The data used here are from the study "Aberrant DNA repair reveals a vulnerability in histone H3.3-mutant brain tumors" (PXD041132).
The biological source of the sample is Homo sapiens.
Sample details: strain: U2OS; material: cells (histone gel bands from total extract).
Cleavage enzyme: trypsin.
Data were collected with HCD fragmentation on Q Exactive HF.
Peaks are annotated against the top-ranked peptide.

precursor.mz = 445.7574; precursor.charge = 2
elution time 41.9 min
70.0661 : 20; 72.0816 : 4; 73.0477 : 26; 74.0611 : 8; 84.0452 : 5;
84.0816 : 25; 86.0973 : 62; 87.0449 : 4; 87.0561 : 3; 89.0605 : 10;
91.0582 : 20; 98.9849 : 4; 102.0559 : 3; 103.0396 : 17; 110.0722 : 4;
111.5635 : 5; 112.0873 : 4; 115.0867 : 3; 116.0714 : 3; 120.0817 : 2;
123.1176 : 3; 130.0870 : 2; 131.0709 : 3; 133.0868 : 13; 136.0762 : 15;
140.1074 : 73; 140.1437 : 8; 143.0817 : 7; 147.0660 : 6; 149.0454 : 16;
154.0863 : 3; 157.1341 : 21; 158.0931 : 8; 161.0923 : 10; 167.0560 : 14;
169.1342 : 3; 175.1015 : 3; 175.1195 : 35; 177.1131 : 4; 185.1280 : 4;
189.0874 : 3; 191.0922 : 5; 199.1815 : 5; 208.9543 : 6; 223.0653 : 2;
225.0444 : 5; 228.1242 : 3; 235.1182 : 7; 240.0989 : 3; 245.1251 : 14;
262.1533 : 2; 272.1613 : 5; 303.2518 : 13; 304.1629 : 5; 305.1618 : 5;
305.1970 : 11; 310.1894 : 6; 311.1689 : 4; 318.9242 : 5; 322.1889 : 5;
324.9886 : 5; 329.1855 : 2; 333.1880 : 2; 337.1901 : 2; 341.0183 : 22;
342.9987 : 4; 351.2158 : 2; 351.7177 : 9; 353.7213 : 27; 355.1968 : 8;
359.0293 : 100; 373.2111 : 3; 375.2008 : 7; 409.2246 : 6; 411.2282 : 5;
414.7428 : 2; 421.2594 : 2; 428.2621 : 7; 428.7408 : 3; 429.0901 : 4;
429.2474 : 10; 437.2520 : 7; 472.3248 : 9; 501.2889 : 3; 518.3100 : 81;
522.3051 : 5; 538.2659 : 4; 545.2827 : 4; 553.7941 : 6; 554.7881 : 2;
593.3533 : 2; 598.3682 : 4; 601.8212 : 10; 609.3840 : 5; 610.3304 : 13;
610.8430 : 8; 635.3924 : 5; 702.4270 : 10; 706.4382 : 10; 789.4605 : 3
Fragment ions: y1 (175.12), y2 (322.19), y3 (421.26), y4 (518.31), y5 (702.43), y5^2 (351.72), y6 (789.46), b2 (189.09), b3 (373.21), y1-17 (158.09), y2-17 (305.16), y4-17 (501.29), b3-18 (355.20), a1 (74.06), a2 (161.09), precursor-17^2 (437.25), immonium P (70.07), immonium V (72.08), immonium R-17 (112.09), immonium F (120.08)
Possible identities:
  TSK[Propionyl]PVFR	fairly confident, 90%
Formula: C41H67N11O11
Monoisotopic mass: 889.5022 Da
Explained intensity: 23%
Residues whose order the peaks leave open: none